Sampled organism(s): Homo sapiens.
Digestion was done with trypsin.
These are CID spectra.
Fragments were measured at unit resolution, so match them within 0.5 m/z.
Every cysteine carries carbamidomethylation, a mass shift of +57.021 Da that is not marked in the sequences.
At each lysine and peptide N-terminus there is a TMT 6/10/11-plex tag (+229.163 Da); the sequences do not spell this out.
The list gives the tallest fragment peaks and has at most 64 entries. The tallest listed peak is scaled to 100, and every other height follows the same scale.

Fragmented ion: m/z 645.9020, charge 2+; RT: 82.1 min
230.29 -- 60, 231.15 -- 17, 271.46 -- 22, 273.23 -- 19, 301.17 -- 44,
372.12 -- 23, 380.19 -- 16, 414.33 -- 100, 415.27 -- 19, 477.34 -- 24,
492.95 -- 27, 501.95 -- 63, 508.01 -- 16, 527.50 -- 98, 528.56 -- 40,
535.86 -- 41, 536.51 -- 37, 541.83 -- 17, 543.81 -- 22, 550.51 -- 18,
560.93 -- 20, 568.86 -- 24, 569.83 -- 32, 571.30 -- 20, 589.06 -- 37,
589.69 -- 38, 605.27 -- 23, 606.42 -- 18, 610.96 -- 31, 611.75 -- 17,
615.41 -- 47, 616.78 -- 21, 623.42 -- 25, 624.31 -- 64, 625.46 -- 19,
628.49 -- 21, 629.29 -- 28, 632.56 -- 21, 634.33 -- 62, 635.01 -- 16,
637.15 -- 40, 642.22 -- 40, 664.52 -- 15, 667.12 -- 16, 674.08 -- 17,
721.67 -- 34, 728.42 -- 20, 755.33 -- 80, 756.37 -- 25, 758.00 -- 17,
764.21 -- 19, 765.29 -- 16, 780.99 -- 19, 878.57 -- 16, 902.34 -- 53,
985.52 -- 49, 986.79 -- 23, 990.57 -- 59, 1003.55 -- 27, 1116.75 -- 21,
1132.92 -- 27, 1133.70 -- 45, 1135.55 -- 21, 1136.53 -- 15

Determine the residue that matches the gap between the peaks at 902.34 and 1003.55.
The gap is 101.21, which matches threonine (T), residue mass 101.05.

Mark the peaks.
y4 at 536.51, y6 +DI at 764.21, y8 +LL at 990.57, b1 +A at 301.17, b2 +L at 414.33, b3 +L at 527.50, b4 +D at 642.22, b5 +I at 755.33, b6 +F at 902.34, b7 +T at 1003.55, b8 +I at 1116.75, y3-NH3 at 372.12, b4-H2O at 624.31, b7-H2O at 985.52, a1 at 273.23, prec-H2O^2 at 637.15, b2 13C at 415.27, b3 13C at 528.56, b4-H2O 13C at 625.46, b5 13C at 756.37

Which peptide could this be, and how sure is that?
ALLDIFTIR
Certainty: firm, 99%

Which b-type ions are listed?
b1, b2, b3, b4, b5, b6, b7 and b8.

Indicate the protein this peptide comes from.
Multifunctional protein CAD (CAD, P27708), residues 2056 to 2064.